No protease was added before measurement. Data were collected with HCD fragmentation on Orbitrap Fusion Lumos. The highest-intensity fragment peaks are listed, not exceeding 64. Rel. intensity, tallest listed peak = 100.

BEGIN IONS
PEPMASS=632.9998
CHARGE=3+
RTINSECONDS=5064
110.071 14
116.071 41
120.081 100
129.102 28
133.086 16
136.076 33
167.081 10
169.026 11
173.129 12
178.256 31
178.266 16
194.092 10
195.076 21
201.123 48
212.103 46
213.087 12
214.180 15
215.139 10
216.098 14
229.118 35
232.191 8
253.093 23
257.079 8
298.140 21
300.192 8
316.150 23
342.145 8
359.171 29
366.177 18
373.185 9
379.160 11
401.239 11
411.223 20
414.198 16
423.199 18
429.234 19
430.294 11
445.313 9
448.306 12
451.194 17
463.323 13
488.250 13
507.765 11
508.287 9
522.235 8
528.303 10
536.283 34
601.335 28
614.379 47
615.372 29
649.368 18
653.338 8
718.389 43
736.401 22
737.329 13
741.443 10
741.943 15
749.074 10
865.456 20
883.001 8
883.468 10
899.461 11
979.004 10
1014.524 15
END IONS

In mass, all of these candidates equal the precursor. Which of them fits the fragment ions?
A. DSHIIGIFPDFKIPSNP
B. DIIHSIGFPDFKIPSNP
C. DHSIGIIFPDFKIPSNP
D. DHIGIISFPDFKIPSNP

D = DHIGIISFPDFKIPSNP.

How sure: 99%
Interpreted peaks: 110.071 imm(H), 116.071 y1, 120.081 imm(F), 212.103 b4^2, 213.087 y2-NH3, 253.093 b2, 366.177 b3, 414.198 y4, 423.199 b4, 488.250 int PDFK, 507.765 y9^2, 508.287 a5, 536.283 b5, 601.335 int PDFKI, 649.368 b6, 718.389 b7-H2O, 736.401 b7, 865.456 b8-H2O, 883.468 b8, 899.461 y8-H2O, 1014.524 y9